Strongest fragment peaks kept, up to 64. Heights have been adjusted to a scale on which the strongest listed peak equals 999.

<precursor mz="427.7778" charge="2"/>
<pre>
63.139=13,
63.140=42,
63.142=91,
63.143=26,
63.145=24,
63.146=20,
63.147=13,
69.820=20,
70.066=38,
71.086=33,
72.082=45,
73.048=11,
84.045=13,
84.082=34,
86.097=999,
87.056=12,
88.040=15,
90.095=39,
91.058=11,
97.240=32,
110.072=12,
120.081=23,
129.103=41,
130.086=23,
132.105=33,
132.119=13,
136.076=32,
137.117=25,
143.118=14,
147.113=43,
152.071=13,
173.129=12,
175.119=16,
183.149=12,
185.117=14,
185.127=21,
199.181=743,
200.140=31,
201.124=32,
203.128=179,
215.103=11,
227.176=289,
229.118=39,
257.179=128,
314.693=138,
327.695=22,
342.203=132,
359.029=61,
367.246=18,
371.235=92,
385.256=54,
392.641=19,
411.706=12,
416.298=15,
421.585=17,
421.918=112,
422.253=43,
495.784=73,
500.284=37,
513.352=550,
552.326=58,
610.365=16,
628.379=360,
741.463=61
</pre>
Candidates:
1) LLDPIRK (prob. 95%)
Mods: none
Explained intensity: 73%
Source protein: Tyrosine--tRNA ligase (TyrRS, Q9VV60)
Protein's organism: Drosophila melanogaster
Order not fixed by the main ion series: I5-R6
Labelled peaks: immonium L/I (86.097) | a2 (199.181) | y4 (513.352) | y5 (628.379) | b2 (227.176) | y5^2 (314.693) | b3 (342.203) | y4^2 (257.179) | y6^2 (371.235) | y6 (741.463) | y1 (147.113) | y1-18 (129.103) | internal LD (229.118) | immonium P (70.066) | immonium K-17 (84.082) | internal LD-28 (201.124) | y1-17 (130.086) | internal PIR (367.246) | y5-18 (610.365) | immonium D (88.040) | y3 (416.298)

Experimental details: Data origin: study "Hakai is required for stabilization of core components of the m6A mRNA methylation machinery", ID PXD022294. Taxon: Drosophila melanogaster. Sample details: strain: S2R+; material: cells; silac mix: Hakai knockdown (heavy) vs lacZ control knockdown (light), forward. Protein cleavage by trypsin. Instrument used: Q Exactive Plus. Fragmentation used: HCD.